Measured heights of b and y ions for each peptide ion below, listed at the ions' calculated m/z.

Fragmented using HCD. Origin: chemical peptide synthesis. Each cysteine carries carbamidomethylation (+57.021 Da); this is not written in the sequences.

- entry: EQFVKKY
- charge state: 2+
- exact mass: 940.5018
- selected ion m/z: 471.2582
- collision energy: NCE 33
#Product m/z	intensity %	Ion
182.081	100.0	y1
258.108	31.0	b2
310.176	74.0	y2
342.708	14.0	y5^2
380.721	16.0	b6^2
405.177	11.0	b3
406.737	3.0	y6^2
438.271	66.0	y3
537.340	31.0	y4
632.340	3.0	b5
684.408	43.0	y5
760.435	20.0	b6
812.466	4.0	y6

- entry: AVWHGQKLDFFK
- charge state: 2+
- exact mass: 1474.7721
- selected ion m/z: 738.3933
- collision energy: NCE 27
#Product m/z	intensity %	Ion
147.113	16.7	y1
294.181	25.0	y2
441.250	33.3	y3
494.251	25.0	b4
551.273	8.3	b5
556.277	8.3	y4
560.301	66.7	y9^2
591.806	8.3	b10^2
653.341	100.0	y10^2
665.341	16.7	b11^2
679.331	16.7	b6
702.875	8.3	y11^2
982.536	66.7	y8
1035.537	25.0	b9
1119.595	25.0	y9
1182.605	16.7	b10
1329.674	8.3	b11

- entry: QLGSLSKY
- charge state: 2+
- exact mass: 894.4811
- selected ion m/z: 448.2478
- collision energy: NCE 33
#Product m/z	intensity %	Ion
182.081	100.0	y1
242.150	13.1	b2
299.171	11.5	b3
310.176	77.1	y2
357.711	22.9	b7^2
397.208	86.9	y3
510.292	39.4	y4
597.324	19.7	y5
654.346	73.8	y6
714.414	13.1	b7
767.430	11.5	y7

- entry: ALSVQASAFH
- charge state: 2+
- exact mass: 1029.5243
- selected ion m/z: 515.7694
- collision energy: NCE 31
#Product m/z	intensity %	Ion
156.077	77.0	y1
185.128	73.0	b2
272.160	41.0	b3
303.145	41.0	y2
330.659	16.0	y6^2
371.229	5.0	b4
374.182	20.0	y3
380.193	8.0	y7^2
423.709	2.0	y8^2
461.214	43.0	y4
480.251	3.0	y9^2
499.287	2.0	b5
532.251	70.0	y5
660.310	67.0	y6
759.378	30.0	y7
846.410	100.0	y8

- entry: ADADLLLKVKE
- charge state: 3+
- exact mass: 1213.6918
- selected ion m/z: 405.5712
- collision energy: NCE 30
#Product m/z	intensity %	Ion
148.060	30.0	y1
187.071	100.0	b2
258.108	3.0	b3
276.155	55.0	y2
308.705	5.0	y5^2
365.247	14.0	y6^2
373.135	6.0	b4
375.224	35.0	y3
421.789	34.0	y7^2
479.303	27.0	y8^2
503.319	55.0	y4
514.821	31.0	y9^2
572.335	23.0	y10^2
616.403	95.0	y5
729.487	73.0	y6
842.571	21.0	y7
957.598	19.0	y8

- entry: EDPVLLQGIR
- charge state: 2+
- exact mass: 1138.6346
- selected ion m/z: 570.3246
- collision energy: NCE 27
#Product m/z	intensity %	Ion
175.119	4.0	y1
245.077	7.0	b2
288.203	1.0	y2
342.130	4.0	b3
345.224	13.0	y3
441.198	5.0	b4
448.290	100.0	y8^2
473.283	23.0	y4
505.803	2.0	y9^2
554.282	6.0	b5
586.367	40.0	y5
667.366	2.0	b6
699.451	49.0	y6
798.520	8.0	y7
895.572	18.0	y8